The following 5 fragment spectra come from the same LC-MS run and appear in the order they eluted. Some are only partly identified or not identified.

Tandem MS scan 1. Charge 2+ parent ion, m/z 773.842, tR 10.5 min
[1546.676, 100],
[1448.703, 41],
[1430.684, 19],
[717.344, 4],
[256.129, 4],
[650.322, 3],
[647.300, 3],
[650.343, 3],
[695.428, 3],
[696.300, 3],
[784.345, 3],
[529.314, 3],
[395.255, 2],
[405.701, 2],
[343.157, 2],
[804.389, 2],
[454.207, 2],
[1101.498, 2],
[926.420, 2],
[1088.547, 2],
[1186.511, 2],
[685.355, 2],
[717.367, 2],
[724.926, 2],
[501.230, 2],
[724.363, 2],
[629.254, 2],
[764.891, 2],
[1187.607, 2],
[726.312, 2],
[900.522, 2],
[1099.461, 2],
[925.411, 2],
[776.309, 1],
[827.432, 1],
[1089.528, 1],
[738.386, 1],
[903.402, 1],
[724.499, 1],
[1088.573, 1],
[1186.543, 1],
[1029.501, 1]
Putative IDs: {"SSSVSSSAASS[Phospho]PERK": "85%"}
Explained intensity: 51%
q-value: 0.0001
Protein: PH-interacting protein (PHIP, Q8WWQ0)
Peaks accounted for: {"343.157": "b4-H2O", "454.207": "y8-H2O^2", "529.314": "y4", "685.355": "y6-H3PO4", "696.300": "y5", "827.432": "y8-H3PO4", "925.411": "y8", "1088.547": "y11-H3PO4", "1099.461": "y10", "1186.511": "y11", "1187.607": "y12-H3PO4", "1546.676": "precursor"}

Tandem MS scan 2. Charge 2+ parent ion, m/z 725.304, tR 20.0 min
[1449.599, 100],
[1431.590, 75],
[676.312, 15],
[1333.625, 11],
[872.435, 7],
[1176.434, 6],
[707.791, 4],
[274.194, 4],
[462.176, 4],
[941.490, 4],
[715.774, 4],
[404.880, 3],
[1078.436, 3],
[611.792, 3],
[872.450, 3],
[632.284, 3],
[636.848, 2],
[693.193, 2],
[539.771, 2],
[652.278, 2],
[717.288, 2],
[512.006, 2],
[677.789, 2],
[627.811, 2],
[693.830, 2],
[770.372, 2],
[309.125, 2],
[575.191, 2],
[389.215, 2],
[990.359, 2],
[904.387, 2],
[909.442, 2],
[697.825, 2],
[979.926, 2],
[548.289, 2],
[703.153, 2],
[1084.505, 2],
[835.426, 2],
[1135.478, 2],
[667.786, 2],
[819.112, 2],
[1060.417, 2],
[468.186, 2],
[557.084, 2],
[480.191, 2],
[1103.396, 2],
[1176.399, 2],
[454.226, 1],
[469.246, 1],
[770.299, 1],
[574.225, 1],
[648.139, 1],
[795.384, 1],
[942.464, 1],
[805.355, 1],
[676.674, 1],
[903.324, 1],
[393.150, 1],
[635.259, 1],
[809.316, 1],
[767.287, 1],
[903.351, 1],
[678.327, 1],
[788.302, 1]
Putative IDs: {"EGSHS[Phospho]PLDSADVR": "98%"}
Explained intensity: 45%
Protein: G-protein-signaling modulator 1 (GPSM1, Q86YR5)
Peaks accounted for: {"389.215": "y3", "393.150": "b4-H2O", "480.191": "b5-H3PO4", "539.771": "y10-H3PO4^2", "611.792": "y12-H3PO4^2", "632.284": "y11^2", "652.278": "y12-NH3^2", "676.312": "precursor-H3PO4^2", "770.299": "b7-H2O", "788.302": "b7", "805.355": "b8-H3PO4", "872.450": "y8", "903.324": "b8", "990.359": "b9", "1078.436": "b11-H3PO4", "1176.434": "b11", "1449.599": "precursor"}

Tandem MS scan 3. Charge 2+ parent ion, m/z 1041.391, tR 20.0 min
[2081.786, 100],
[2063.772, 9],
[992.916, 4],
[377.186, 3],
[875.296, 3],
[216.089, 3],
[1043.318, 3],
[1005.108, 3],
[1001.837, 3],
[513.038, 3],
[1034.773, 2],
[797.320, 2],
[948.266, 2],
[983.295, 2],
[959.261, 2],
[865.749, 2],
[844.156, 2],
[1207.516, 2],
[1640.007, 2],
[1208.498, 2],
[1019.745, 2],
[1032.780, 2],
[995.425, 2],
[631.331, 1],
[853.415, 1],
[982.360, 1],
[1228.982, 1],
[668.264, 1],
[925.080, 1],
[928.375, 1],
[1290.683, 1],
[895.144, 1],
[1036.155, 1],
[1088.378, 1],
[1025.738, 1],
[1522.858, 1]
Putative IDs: {"S[Phospho]HSPSSPDPDTPS[Phospho]PVGDSR": "20%", "S[Phospho]HSPSSPDPDTPSPVGDS[Phospho]R": "15%", "SHS[Phospho]PSSPDPDTPS[Phospho]PVGDSR": "5%", "SHS[Phospho]PSSPDPDTPSPVGDS[Phospho]R": "5%"}
These differ only in where the modification sits.
Peaks accounted for for the first candidate: {"797.320": "y7", "875.296": "b8", "995.425": "y9", "1207.516": "y11", "2081.786": "precursor"}

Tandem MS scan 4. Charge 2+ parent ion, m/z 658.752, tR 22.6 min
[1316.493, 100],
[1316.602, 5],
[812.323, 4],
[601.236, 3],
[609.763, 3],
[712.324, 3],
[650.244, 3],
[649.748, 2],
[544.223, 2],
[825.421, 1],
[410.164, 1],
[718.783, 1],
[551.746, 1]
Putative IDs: {"DRDYFDY[Phospho]SR": "65%", "DRDYFDYS[Phospho]R": "20%"}
These differ only in where the modification sits.
Protein: Pre-mRNA-splicing factor CWC22 homolog (CWC22, Q9HCG8)
Peaks accounted for for the first candidate: {"601.236": "y8^2", "609.763": "precursor-H3PO4^2", "649.748": "precursor-H2O^2", "650.244": "precursor-NH3^2", "812.323": "b6", "1316.493": "precursor"}

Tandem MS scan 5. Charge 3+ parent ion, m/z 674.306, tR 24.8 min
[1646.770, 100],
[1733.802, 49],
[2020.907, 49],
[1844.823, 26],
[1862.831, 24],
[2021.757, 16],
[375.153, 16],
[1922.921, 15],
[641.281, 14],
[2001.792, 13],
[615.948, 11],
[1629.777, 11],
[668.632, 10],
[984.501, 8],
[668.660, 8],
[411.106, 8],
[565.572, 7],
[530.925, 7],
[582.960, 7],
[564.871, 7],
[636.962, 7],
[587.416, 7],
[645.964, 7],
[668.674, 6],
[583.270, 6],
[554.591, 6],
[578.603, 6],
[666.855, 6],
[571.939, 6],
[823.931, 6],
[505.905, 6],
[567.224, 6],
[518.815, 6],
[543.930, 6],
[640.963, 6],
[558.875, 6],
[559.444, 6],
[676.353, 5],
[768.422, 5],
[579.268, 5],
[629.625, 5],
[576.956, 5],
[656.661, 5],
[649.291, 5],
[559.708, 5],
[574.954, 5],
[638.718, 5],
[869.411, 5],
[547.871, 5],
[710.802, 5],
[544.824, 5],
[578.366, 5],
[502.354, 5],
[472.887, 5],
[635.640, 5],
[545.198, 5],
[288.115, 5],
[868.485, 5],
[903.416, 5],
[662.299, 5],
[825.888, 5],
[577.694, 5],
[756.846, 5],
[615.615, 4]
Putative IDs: {"SAESPTS[Phospho]PVTSETGSTFKK": "45%", "SAESPTSPVT[Phospho]SETGSTFKK": "30%", "SAESPT[Phospho]SPVTSETGSTFKK": "5%"}
These differ only in where the modification sits.
Protein: A-kinase anchor protein 12 (AKAP12, Q02952)
Peaks accounted for for the first candidate: {"288.115": "b3", "375.153": "b4", "578.603": "y16^3", "668.632": "precursor-NH3^3", "768.422": "y7", "984.501": "y9", "1646.770": "y15", "1733.802": "y16", "1844.823": "y17-H2O", "1862.831": "y17", "2020.907": "precursor"}

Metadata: The origin of the sample is Homo sapiens. Sample conditions: strain: HEK293T; material: cell lysate; extract: TiO2 phosphopeptide enrichment. Protease used: trypsin.